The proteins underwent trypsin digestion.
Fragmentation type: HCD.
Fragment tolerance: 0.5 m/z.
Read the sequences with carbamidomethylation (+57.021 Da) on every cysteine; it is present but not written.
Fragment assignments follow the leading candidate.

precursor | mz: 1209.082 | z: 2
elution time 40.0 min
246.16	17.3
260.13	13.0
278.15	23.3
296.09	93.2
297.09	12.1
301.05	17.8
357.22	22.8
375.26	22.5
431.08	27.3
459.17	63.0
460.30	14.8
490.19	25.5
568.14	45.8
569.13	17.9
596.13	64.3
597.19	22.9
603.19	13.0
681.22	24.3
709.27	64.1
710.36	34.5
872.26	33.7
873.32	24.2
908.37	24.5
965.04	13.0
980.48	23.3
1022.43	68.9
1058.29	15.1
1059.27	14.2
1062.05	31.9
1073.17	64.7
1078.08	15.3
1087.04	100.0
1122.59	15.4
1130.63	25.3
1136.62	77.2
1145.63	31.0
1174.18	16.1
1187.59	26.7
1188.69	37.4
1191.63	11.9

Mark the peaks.
* 246.16 = y2 +VK
* 375.26 = y3 +E
* 490.19 = y4 +D
* 603.19 = y5 +L
* 1187.59 = y10
* 296.09 = b3 +ASH
* 459.17 = b4 +Y
* 596.13 = b5 +H
* 709.27 = b6 +L
* 872.26 = b7 +Y
* 1058.29 = b8 +W
* 357.22 = y3-H2O
* 278.15 = b3-H2O
* 431.08 = a4
* 681.22 = a6
* 460.30 = b4 isotope
* 597.19 = b5 isotope
* 710.36 = b6 isotope
* 873.32 = b7 isotope

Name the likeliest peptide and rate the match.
{"ASHYHLYWGDDREALLDEVK": "99%"}

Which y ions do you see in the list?
y2, y3, y4, y5 and y10.

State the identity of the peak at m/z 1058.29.
m/z 1058.29 is due to b8, that is, the first 8 residues (ASHYHLYW), charge 1+.